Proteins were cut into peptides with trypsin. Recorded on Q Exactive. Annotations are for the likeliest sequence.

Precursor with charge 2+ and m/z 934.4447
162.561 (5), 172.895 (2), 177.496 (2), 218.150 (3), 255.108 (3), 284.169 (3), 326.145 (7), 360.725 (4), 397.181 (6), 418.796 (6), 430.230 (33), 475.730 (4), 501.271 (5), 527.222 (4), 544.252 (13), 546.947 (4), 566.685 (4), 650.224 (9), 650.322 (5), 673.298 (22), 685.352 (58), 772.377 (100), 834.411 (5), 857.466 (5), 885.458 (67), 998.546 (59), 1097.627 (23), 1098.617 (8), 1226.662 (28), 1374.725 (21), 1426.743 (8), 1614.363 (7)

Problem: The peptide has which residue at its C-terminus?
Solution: Lysine, K.

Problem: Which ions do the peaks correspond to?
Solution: y2 (218.150), b4-H3PO4 (326.145), b5-H3PO4 (397.181), y4 (430.230), y5 (501.271), b6-H3PO4 (544.252), b7-H3PO4 (673.298), y7 (685.352), y8 (772.377), y9 (885.458), y10 (998.546), y11 (1097.627), y12 (1226.662), y14-H2O (1426.743)

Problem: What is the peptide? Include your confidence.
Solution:
  AS[Phospho]GQAFEVILSPSAPDAK 99%

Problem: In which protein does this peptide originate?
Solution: Stathmin (LOC113116145, A0A6P6R2A7, Carassius auratus), residues 16 to 33.

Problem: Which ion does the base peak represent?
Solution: That's y8 at m/z 772.377, in other words the last 8 residues (SPSAPDAK), charge 1+.